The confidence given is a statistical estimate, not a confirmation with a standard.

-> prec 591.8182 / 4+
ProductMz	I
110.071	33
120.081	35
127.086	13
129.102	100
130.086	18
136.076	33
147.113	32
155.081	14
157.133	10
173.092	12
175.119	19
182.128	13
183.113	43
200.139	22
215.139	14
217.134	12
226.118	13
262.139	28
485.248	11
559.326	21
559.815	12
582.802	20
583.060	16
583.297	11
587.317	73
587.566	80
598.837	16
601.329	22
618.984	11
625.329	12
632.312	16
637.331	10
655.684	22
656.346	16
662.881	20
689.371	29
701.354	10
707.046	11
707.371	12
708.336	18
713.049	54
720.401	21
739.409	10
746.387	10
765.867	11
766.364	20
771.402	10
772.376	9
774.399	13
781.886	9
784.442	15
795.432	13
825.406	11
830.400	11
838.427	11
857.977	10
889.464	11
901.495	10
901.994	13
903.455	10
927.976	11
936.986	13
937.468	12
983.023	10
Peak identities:
y(1) +K 147.113
y(2) +D 262.139
y(11)++ 598.837
y(12)++ +K 662.881
y(13)++ +D 720.401
y(14)++ +K 784.442
y(15)++ +F 857.977
y(16)++ +S 901.495
y(16)+++ 601.329
y(17)++ +Y 983.023
y(17)+++ 655.684
y(18)+++ +T 689.371
y(19)+++ +A 713.049
y(1)-H2O 129.102
y(1)-NH3 130.086
b(6)-H2O 632.312
b(17)-H2O++ 936.986
b(17)-NH3++ 937.468
a(2) 200.139
p-H2O++++ 587.317
p-NH3++++ 587.566
internal-AT-H2O 155.081
internal-AT 173.092
internal-TL 215.139
imm(F) 120.081
imm(Y) 136.076
y(16)++ M+1 901.994
Peptide: QVATYSFKDKPRPSPSTLVDK
Probability: 0.99
Mods: none; Calculated monoisotopic mass: 2363.2485 Da; Precursor mass error: -2.0 ppm; Backbone bonds with an ion: 11 of 20; Measured neutral mass: 2363.244 Da; Order taken from the database: Q1-V2, P11-V19

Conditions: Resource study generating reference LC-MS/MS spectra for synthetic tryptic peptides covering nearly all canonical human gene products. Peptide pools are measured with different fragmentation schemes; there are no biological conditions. Sample details: run type: standard. Frag. method: HCD. Source: synthetic peptides.